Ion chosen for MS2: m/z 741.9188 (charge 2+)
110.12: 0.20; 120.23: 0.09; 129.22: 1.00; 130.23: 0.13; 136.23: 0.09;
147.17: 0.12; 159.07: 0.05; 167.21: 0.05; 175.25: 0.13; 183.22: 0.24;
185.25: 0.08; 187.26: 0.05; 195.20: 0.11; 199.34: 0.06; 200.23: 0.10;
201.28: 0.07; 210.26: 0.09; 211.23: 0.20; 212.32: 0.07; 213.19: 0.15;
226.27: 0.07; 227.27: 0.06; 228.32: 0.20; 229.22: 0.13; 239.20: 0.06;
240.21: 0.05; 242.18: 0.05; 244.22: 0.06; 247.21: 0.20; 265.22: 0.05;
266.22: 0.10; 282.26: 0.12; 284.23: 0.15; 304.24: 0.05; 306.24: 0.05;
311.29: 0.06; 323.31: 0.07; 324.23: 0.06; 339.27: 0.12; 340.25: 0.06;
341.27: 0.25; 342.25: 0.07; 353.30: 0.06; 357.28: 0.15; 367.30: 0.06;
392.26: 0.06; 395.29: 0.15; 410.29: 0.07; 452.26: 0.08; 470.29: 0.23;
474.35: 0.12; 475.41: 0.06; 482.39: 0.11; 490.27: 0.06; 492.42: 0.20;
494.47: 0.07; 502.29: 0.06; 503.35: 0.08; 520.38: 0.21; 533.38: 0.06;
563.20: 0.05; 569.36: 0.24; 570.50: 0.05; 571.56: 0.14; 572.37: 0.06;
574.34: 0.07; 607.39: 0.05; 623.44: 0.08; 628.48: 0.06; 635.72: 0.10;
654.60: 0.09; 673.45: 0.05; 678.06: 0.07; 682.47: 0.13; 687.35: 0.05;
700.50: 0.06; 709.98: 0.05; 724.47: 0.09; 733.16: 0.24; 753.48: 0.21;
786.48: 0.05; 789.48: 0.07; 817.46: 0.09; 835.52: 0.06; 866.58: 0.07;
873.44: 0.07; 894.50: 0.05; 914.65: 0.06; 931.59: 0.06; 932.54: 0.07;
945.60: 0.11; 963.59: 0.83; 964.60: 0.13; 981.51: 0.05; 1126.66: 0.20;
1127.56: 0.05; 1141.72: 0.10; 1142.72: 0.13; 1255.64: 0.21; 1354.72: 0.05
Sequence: KVEYPIAIVEGHK
How sure: 0.99
Other contenders: none in contention
Monoisotopic mass: 1481.8242 Da
Mass error: -0.8 ppm
Matched intensity: 58%
Backbone bonds with an ion: 12 of 12
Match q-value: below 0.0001
Order not fixed by the main ion series: none
Marked peaks:
110.12,imm H
129.22,y1-H2O
136.23,imm Y
147.17,y1
200.23,a2
210.26,b2-H2O
211.23,b2-NH3
228.32,b2
266.22,y2-H2O
284.23,y2
323.31,y3-H2O
339.27,b3-H2O
341.27,y3
357.28,b3
452.26,y4-H2O
470.29,y4
482.39,y9++
492.42,a4
502.29,b4-H2O
503.35,b4-NH3
520.38,b4
569.36,y5
570.50,y5 isotope
628.48,y11++
678.06,y12++
682.47,y6
733.16,precursor-H2O++
753.48,y7
866.58,y8
914.65,b8
945.60,y9-H2O
963.59,y9
964.60,y9 isotope
1126.66,y10
1127.56,y10 isotope
1142.72,b10
1255.64,y11
1354.72,y12

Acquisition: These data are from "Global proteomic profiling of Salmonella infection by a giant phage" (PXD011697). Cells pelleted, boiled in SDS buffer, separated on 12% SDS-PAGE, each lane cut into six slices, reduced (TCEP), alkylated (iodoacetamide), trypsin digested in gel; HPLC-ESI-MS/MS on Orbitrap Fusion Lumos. Proteins were proteolysed with trypsin. Spectra were acquired on Orbitrap Fusion Lumos. MS2 resolution: low (0.5 m/z tolerance).